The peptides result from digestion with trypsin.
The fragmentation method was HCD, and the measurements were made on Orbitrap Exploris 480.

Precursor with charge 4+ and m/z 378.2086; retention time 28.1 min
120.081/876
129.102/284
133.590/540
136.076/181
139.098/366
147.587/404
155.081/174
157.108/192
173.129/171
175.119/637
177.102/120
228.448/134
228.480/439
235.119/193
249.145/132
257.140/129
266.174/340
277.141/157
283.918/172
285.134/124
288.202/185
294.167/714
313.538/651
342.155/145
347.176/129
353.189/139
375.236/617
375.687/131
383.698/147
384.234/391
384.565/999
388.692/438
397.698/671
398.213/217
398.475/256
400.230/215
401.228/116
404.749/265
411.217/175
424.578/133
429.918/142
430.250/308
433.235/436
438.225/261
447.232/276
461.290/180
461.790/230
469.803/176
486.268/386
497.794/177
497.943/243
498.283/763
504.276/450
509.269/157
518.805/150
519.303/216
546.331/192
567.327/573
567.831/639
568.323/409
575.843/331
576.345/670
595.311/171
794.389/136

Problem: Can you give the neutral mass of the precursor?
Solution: Multiplying (m/z − 1.00728) by 4 gives a neutral mass of 1508.805 Da.

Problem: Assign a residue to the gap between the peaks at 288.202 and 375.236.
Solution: Observed 87.034, residue mass 87.032, matched to serine (S).

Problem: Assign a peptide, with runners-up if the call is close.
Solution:
1. AAEHRQTVLESIR (confident)

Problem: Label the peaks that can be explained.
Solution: 175.119 (y1+), 288.202 (y2+), 375.236 (y3+), 504.276 (y4+), 347.176 (b6++), 794.389 (b7+), 397.698 (b7++), 447.232 (b8++), 157.108 (y1-H2O+), 486.268 (y4-H2O+), 388.692 (b7-H2O++), 438.225 (b8-H2O++)

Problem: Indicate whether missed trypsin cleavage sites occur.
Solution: 1 (after R5).

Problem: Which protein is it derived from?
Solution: ATPase family AAA domain-containing protein 3A (ATAD3A, Q9NVI7), residues 215 to 227.

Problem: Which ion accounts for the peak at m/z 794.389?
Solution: m/z 794.389 corresponds to b7+, i.e. the first 7 residues (AAEHRQT), charge 1+.